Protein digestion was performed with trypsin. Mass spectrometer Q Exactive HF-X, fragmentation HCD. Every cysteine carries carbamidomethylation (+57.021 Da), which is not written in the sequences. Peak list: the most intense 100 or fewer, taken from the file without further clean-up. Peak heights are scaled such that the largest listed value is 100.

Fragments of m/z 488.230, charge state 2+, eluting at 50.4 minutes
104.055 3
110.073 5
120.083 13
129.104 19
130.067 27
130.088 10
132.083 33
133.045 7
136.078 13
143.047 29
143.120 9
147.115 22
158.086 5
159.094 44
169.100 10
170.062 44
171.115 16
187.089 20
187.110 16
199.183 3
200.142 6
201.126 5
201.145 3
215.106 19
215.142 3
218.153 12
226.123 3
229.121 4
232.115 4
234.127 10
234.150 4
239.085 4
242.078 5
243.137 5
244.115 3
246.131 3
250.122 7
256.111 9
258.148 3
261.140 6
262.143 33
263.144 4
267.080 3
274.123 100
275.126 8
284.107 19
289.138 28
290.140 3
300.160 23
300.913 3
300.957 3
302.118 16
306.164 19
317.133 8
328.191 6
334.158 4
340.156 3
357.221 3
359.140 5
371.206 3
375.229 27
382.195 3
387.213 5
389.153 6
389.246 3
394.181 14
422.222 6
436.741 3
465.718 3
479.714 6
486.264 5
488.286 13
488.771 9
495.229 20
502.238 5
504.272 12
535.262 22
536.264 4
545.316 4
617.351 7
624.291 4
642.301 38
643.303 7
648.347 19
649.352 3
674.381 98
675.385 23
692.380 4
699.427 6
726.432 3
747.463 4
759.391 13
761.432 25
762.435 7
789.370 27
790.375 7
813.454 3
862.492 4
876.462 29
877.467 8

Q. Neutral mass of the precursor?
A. With 1.00728 as the proton mass, (m/z − 1.00728) × 2 = 974.445 Da.

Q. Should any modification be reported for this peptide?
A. No modification to report.

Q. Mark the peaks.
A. 147.115 y1, 234.150 y2, 394.181 y3, 495.229 y4, 642.301 y5, 789.370 y6, 334.158 b2, 129.104 y1-18, 130.088 y1-17, 624.291 y5-18, 306.164 a2, 479.714 p-17(2+), 120.083 F immonium, 133.045 C(cam) immonium, 159.094 W immonium, 643.303 y5 M+1, 790.375 y6 M+1

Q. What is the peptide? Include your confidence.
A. WFFTCSK
Chance of being right: 99%
Close rivals: -
Apparently also in the isolation window: VDLLCLDK/2 at m/z 488.27, with 215.106 b2, 262.143 y2, 328.191 b3, 375.229 y3, 535.262 y4, 648.347 y5, 761.432 y6, 876.462 y7